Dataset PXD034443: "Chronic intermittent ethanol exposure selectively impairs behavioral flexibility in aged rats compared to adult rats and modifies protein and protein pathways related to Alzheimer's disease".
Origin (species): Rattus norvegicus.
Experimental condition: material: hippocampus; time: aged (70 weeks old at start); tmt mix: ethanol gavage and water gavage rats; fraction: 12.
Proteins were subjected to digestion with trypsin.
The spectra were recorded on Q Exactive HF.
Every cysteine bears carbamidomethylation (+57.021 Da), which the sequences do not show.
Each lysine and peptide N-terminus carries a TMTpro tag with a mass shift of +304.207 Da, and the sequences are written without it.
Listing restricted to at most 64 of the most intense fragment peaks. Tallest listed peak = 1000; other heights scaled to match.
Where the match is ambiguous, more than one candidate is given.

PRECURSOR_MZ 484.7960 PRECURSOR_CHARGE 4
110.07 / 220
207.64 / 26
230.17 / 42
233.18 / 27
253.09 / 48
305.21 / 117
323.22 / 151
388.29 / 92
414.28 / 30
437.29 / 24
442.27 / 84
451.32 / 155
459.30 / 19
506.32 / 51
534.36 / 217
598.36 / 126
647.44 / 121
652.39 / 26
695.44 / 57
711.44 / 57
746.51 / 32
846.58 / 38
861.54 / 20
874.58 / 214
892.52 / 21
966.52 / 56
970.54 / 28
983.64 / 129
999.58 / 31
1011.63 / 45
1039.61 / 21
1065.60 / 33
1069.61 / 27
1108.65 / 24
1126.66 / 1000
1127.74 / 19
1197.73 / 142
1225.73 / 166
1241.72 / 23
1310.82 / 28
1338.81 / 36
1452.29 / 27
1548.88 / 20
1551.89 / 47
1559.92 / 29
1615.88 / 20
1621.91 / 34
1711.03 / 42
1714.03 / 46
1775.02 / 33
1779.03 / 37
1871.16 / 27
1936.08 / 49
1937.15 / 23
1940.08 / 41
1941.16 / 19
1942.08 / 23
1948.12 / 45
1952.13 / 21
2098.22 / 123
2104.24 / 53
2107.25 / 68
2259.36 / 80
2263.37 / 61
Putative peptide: HKHDVIM[+15.9949]K, high
Modified residues: oxidation on M7
Chemical formula: C68[13C]21H149N17[15N]6O21S
Matched intensity: 65%
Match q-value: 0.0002
Neutral mass: 1935.155 Da
Peak labels: 1126.66 (b4) | 110.07 (Imm-H) | 534.36 (y2-CH4SO) | 874.58 (b2) | 1225.73 (b5) | 451.32 (y1) | 1197.73 (a5) | 983.64 (a3) | 598.36 (y2) | 647.44 (y3-CH4SO) | 305.21 (cleaved tag) | 442.27 (b1) | 711.44 (y3) | 506.32 (b3++) | 253.09 (internal HD) | 1011.63 (b3) | 846.58 (a2) | 1338.81 (b6) | 746.51 (y4-CH4SO) | 414.28 (a1) | 1310.82 (a6) | 1108.65 (b4-H2O) | 861.54 (y5-CH4SO)